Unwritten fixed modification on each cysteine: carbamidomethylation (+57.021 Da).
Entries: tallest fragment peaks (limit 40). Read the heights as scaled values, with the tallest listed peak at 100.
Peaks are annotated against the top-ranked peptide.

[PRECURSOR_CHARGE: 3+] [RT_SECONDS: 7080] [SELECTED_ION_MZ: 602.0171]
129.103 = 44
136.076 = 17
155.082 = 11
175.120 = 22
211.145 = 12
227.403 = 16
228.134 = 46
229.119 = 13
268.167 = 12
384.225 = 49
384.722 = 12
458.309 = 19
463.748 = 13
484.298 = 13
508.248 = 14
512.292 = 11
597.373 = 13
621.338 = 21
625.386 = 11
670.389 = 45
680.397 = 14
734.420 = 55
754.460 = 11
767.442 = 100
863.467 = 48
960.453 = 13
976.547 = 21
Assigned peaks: y1 at 175.120, y4 at 458.309, y6 at 670.389, y7 at 767.442, y7 2+ at 384.225, b2 at 229.119, b7 at 680.397, int(PLG) at 268.167
ID: IDLAPLGPFLPPDIGLR (0.90)
Mods: none | Calculated mass: 1803.0295 Da | Share of listed intensity explained: 41% | Bonds covered: 6 of 16 | Protein: AsmA family protein (MXAN_0182, Q1DFV8) | Position in protein: 252-268 | Organism: Myxococcus xanthus | Order not fixed by the main ion series: I1-D2, L3-G7, P8-L10, P12-D13, I14-L16

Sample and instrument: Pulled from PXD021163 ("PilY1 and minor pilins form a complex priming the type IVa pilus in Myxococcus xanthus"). Organism of origin: Myxococcus xanthus DK 1622. Sample details: strain: DK1622 derivative. Digested with trypsin. The peptides were measured on Q Exactive.